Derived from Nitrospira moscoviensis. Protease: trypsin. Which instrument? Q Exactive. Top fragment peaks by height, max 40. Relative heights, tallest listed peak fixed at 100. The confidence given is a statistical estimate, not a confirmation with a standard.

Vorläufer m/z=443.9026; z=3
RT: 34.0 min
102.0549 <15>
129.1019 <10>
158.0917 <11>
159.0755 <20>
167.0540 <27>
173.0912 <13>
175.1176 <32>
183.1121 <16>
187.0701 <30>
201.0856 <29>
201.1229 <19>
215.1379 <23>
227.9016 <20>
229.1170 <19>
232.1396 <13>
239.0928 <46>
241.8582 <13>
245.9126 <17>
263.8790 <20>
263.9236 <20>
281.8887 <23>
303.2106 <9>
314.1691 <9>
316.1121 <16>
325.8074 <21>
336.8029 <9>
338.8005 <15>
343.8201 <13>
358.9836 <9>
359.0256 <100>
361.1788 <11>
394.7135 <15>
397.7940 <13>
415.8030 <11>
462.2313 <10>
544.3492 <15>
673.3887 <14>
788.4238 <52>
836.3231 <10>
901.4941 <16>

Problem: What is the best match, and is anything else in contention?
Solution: LDAELN(deam)ELQKR 99%

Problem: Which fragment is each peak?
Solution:
- 102.0549: immonium E
- 158.0917: y1-NH3
- 175.1176: y1
- 201.1229: a2
- 229.1170: b2
- 303.2106: y2
- 314.1691: int(AEL)
- 316.1121: int(DAE)
- 394.7135: y6^2
- 544.3492: y4
- 673.3887: y5
- 788.4238: y6
- 901.4941: y7

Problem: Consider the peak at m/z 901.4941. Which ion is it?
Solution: The identity of the m/z 901.4941 peak is y7: the last 7 residues (LNELQKR), charge 1+.

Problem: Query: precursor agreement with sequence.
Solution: Computed m/z 443.9051, giving -5.7 ppm error.

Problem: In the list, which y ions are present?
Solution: y1, y2, y4, y5, y6 and y7.